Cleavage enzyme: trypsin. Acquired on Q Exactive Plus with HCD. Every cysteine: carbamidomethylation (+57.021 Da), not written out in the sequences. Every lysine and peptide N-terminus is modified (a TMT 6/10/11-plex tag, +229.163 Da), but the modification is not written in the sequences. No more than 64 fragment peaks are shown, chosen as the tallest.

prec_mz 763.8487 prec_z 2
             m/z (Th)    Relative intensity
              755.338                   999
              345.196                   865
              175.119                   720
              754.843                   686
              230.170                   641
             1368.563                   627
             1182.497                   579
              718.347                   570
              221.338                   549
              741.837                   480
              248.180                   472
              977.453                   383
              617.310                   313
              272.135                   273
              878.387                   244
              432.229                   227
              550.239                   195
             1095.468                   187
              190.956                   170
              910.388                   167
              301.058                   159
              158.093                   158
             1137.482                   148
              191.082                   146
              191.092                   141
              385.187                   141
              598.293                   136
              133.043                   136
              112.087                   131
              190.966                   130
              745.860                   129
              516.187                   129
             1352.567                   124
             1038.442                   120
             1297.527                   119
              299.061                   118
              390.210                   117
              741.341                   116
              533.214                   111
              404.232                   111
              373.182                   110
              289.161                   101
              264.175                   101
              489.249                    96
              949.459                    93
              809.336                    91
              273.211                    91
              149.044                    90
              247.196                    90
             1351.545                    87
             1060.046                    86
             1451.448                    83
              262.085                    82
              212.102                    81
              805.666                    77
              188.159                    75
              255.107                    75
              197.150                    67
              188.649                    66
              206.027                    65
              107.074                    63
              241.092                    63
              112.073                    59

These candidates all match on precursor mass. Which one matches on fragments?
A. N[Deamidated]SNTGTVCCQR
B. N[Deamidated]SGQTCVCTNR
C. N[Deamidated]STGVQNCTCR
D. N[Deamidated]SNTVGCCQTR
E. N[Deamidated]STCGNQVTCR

Result: B, N[Deamidated]SGQTCVCTNR. Ion matches (b and y): 6 for A, 17 for B, 6 for C, 7 for D and 6 for E.

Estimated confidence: 99%
Peak annotations: 175.119: y1; 289.161: y2; 390.210: y3; 550.239: y4; 809.336: y6; 910.388: y7; 1038.442: y8; 1095.468: y9; 1182.497: y10; 345.196: b1; 432.229: b2; 489.249: b3; 617.310: b4; 878.387: b6; 977.453: b7; 1137.482: b8; 1352.567: b10; 158.093: y1-NH3; 272.135: y2-NH3; 373.182: y3-NH3; 533.214: y4-NH3; 404.232: a2; 949.459: a7; 754.843: prec-H2O++; 755.338: prec-NH3++; 262.085: internal TC; 112.087: immonium R-NH3; 133.043: immonium C(cam); 230.170: cleaved tag